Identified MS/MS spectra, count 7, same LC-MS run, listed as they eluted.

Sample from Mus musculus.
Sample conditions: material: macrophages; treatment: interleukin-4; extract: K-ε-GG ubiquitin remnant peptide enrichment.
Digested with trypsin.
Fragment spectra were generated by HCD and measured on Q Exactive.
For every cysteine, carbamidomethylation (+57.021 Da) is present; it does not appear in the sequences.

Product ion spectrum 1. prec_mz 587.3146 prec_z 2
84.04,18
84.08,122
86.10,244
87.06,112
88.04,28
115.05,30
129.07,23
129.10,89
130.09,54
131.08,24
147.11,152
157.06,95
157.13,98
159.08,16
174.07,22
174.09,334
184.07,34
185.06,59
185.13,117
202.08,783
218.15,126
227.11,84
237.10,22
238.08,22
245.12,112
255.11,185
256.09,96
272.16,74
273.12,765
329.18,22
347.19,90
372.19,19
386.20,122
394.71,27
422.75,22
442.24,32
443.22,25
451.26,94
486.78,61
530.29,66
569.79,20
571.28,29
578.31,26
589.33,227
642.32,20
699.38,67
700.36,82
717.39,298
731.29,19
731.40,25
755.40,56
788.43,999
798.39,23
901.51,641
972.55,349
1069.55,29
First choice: SNAAAAALDK(+114.04)K
Match probability: 90%
Competing matches: none in contention
Identified fragments: 202.08 -> b2, 273.12 -> b3, 901.51 -> y8, 972.55 -> y9, 174.09 -> a2, 86.10 -> Imm-L/I, 255.11 -> b3-H2O, 147.11 -> y1, 84.08 -> Imm-K-NH3, 185.13 -> int AL, 87.06 -> Imm-N, 245.12 -> a3, 157.13 -> int AL-CO, 256.09 -> b3-NH3, 451.26 -> y8 2+, 129.10 -> y1-H2O, 486.78 -> y9 2+, 185.06 -> b2-NH3, 130.09 -> y1-NH3, 184.07 -> b2-H2O, 1069.55 -> y10-NH3, 88.04 -> Imm-D, 578.31 -> precursor-H2O 2+

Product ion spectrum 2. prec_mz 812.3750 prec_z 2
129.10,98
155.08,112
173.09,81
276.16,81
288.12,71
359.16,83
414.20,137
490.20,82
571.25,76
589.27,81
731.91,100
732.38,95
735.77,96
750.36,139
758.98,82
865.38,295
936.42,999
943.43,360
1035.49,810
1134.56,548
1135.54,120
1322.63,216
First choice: ATEGMVVADK(+114.04)NCSK
Match probability: 99%
Competing matches: none in contention
Protein's organism: Mus musculus
Identified fragments: 936.42 -> y7, 1035.49 -> y8, 1134.56 -> y9, 865.38 -> y6, 1322.63 -> y11, 750.36 -> y5, 155.08 -> b2-H2O, 129.10 -> y1-H2O, 359.16 -> b4, 490.20 -> b5, 589.27 -> b6, 173.09 -> b2, 571.25 -> b6-H2O

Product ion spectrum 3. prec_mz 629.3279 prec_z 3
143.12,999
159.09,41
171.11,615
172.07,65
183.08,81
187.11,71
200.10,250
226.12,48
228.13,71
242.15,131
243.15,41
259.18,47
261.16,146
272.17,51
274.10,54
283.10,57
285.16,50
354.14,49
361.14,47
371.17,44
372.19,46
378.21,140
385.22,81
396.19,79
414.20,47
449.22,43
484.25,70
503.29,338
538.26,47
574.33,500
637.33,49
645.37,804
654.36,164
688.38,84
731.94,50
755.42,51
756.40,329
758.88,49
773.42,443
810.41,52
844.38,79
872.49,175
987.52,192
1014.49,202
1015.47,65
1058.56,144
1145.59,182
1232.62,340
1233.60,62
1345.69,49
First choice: AVAQGNLSSADVQAAK(+114.04)NK
Match probability: 99%
Competing matches: none in contention
Protein's organism: Mus musculus
Identified fragments: 143.12 -> a2, 645.37 -> y5, 171.11 -> b2, 574.33 -> y4, 773.42 -> y6, 1232.62 -> y11, 503.29 -> y3, 756.40 -> y6-NH3, 200.10 -> int AQ, 1014.49 -> b11, 987.52 -> y8, 1145.59 -> y10, 872.49 -> y7, 654.36 -> b7, 261.16 -> y2, 1058.56 -> y9, 242.15 -> b3, 385.22 -> int AAK(+114.04), 228.13 -> int NL, 172.07 -> int GN, 274.10 -> int SAD, 810.41 -> b9-H2O, 285.16 -> int GNL, 637.33 -> b7-NH3, 758.88 -> y14 2+, 414.20 -> int ADVQ, 361.14 -> int SSAD, 371.17 -> int AQGN, 243.15 -> y2-H2O

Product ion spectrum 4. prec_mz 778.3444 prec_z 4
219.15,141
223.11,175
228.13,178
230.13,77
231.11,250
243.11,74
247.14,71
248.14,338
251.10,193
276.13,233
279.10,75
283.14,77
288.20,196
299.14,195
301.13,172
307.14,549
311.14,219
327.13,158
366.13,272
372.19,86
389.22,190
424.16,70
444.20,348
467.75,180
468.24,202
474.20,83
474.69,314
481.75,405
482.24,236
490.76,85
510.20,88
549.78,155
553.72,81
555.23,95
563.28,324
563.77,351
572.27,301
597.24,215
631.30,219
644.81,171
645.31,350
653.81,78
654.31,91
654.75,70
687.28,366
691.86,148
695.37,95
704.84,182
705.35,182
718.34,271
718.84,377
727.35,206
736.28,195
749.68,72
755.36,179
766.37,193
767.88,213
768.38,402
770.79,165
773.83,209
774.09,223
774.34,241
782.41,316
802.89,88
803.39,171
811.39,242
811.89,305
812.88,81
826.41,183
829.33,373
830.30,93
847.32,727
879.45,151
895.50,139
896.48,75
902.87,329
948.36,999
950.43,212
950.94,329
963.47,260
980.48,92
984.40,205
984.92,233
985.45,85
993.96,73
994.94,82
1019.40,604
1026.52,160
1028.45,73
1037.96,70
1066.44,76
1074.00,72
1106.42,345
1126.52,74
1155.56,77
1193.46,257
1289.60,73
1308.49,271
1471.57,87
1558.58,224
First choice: QFLKYYHYYFVSYDSSATCDQHCK
Match probability: 99%
Competing matches: none in contention
Protein's organism: Mus musculus
Identified fragments: 948.36 -> y7, 847.32 -> y6, 1019.40 -> y8, 307.14 -> y2, 481.75 -> b7-H2O 2+, 768.38 -> b11-NH3 2+, 718.84 -> b10-NH3 2+, 829.33 -> y14 2+, 687.28 -> y5, 563.77 -> b8-NH3 2+, 645.31 -> b9-NH3 2+, 444.20 -> y3, 1106.42 -> y9, 248.14 -> a2, 950.94 -> b14-NH3 2+, 902.87 -> y15 2+, 563.28 -> b8-H2O 2+, 474.69 -> y7 2+, 811.89 -> b12-NH3 2+, 572.27 -> y4, 366.13 -> int SYD, 718.34 -> b10-H2O 2+, 1308.49 -> y11, 963.47 -> b7-NH3, 1193.46 -> y10, 811.39 -> b12-H2O 2+, 774.34 -> precursor-NH3 4+ iso1, 482.24 -> b7-NH3 2+, 276.13 -> b2, 1558.58 -> y13, 774.09 -> precursor-NH3 4+, 311.14 -> int YF, 597.24 -> y10 2+, 767.88 -> b11-H2O 2+, 950.43 -> b14-H2O 2+, 773.83 -> precursor-H2O 4+, 727.35 -> b10 2+, 984.40 -> y16 2+, 299.14 -> int YY-CO, 736.28 -> y12 2+, 251.10 -> int SY, 389.22 -> b3, 826.41 -> b6-NH3, 755.36 -> b18 3+, 223.11 -> int SY-CO, 301.13 -> int YH, 644.81 -> b9-H2O 2+, 770.79 -> y13-H2O 2+, 327.13 -> int YY, 219.15 -> int FV-CO, 555.23 -> y4-NH3, 830.30 -> y6-NH3, 980.48 -> b7, 654.31 -> b9 2+ iso1, 510.20 -> y8 2+, 1471.57 -> y12, 372.19 -> b3-NH3, 490.76 -> b7 2+, 474.20 -> int YYF, 553.72 -> y9 2+, 653.81 -> b9 2+, 283.14 -> int YF-CO, 279.10 -> int YD, 1126.52 -> b8-NH3, 993.96 -> b15-H2O 2+, 1289.60 -> b9-NH3, 247.14 -> int FV, 424.16 -> y6 2+, 1037.96 -> b16-NH3 2+, 654.75 -> y11 2+

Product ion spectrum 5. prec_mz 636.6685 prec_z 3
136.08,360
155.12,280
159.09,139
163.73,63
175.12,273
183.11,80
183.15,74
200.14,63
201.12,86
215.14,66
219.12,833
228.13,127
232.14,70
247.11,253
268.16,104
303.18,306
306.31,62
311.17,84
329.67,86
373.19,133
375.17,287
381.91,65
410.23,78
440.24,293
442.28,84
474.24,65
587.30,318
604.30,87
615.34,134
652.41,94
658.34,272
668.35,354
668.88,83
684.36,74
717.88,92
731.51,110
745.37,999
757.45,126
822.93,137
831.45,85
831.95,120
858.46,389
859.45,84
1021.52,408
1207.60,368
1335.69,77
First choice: M(+15.99)VQVVKWYLSAFHAGR
Match probability: 99%
Competing matches: none in contention
Protein's organism: Mus musculus
Identified fragments: 745.37 -> y7, 219.12 -> a2, 1021.52 -> y9, 858.46 -> y8, 1207.60 -> y10, 136.08 -> Imm-Y, 668.35 -> y11 2+, 587.30 -> y5, 303.18 -> y3, 440.24 -> y4, 375.17 -> b3, 175.12 -> y1, 658.34 -> y6, 247.11 -> b2, 159.09 -> Imm-W, 822.93 -> y14-NH3 2+, 615.34 -> precursor-CH4SO 3+, 373.19 -> y7 2+, 228.13 -> int VQ, 831.95 -> y14 2+ iso1, 717.88 -> y12 2+, 604.30 -> y10 2+, 201.12 -> int LS, 329.67 -> y6 2+, 831.45 -> y14 2+, 311.17 -> b3-CH4SO, 183.11 -> b2-CH4SO, 1335.69 -> y11, 684.36 -> b6-NH3, 232.14 -> y2, 474.24 -> b4, 200.14 -> int VQ-CO

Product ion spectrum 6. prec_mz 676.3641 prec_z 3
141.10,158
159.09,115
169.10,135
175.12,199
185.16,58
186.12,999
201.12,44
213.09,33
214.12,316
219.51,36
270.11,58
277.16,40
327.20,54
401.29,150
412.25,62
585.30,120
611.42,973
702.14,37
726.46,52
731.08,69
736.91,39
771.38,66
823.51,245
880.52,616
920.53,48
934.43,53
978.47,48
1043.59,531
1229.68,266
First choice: NVLDNK(+114.04)WYGPDPILIR
Match probability: 99%
Competing matches: none in contention
Identified fragments: 186.12 -> a2, 611.42 -> y5, 880.52 -> y8, 1043.59 -> y9, 214.12 -> b2, 1229.68 -> y10, 823.51 -> y7, 175.12 -> y1, 401.29 -> y3, 585.30 -> int LDNK(+114.04), 159.09 -> Imm-W, 412.25 -> y7 2+, 270.11 -> int GPD, 327.20 -> b3, 726.46 -> y6, 213.09 -> int PD

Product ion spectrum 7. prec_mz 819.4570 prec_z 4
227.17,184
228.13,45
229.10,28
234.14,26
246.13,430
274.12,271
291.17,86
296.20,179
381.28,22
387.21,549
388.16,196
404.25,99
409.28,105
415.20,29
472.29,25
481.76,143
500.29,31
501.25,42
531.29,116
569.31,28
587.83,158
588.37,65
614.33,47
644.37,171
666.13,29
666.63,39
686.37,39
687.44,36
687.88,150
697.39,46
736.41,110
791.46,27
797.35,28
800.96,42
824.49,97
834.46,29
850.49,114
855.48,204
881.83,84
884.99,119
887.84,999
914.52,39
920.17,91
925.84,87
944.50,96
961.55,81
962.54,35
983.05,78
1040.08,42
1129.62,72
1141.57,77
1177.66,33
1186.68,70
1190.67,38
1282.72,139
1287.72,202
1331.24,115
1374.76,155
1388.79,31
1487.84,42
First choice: LLCINPPLFEIHQVLLSPTQHHVALIGSK
Match probability: 99%
Competing matches: none in contention
Identified fragments: 887.84 -> y24 3+, 387.21 -> b3, 246.13 -> int LC-CO, 274.12 -> int LC, 855.48 -> y23 3+, 1287.72 -> y12, 388.16 -> int CIN, 227.17 -> b2, 644.37 -> y12 2+, 1374.76 -> y13, 687.88 -> y13 2+, 1282.72 -> y23 2+, 1331.24 -> y24 2+, 850.49 -> y16 2+, 736.41 -> y20 3+, 404.25 -> y4, 824.49 -> y8, 920.17 -> b24 3+, 925.84 -> y25 3+, 291.17 -> y3, 961.55 -> y9, 983.05 -> y18 2+, 588.37 -> y6, 614.33 -> b5, 697.39 -> int PPLFEI, 228.13 -> int IN, 800.96 -> y15 2+, 501.25 -> int LCIN, 1487.84 -> y14, 914.52 -> y17 2+, 1190.67 -> y11, 687.44 -> y7, 1177.66 -> y21 2+, 500.29 -> b4, 234.14 -> y2, 472.29 -> a4